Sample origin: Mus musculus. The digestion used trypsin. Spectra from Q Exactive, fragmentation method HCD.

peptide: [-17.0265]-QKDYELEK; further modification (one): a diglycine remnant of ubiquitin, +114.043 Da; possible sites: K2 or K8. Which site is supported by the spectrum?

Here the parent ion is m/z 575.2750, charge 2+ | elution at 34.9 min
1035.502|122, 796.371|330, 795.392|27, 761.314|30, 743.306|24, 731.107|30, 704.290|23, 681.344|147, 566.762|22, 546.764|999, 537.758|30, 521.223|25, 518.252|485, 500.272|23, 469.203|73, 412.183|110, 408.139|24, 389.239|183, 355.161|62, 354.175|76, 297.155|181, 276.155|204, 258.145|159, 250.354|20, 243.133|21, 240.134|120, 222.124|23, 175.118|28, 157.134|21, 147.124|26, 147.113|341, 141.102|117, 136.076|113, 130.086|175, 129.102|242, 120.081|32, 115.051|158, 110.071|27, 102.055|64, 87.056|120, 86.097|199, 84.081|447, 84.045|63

It sits on K2: [-17.0265]-QK[+114.0429]DYELEK. There is a fit between y1 at 147.113, y2 at 276.155 and y6 at 796.371 and K2, and none between y1 at 147.113, y2 at 276.155 and y6 at 796.371 and K8.

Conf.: almost certain
What each peak is:
m/z 147.11: y1 +K
m/z 276.16: y2 +E
m/z 389.24: y3 +L
m/z 681.34: y5 +YE
m/z 796.37: y6 +D
m/z 354.18: b2 +[-17.0265]-QK[+114.0429]
m/z 469.20: b3 +D
m/z 761.31: b5 +YE
m/z 129.10: y1-H2O
m/z 130.09: y1-NH3
m/z 258.15: y2-H2O
m/z 500.27: y4-H2O
m/z 84.05: a1
m/z 566.76: precursor-NH3 2+
m/z 408.14: internal DYE
m/z 521.22: internal DYEL
m/z 84.08: imm(K-NH3)
m/z 86.10: imm(L/I)
m/z 102.06: imm(E)
m/z 136.08: imm(Y)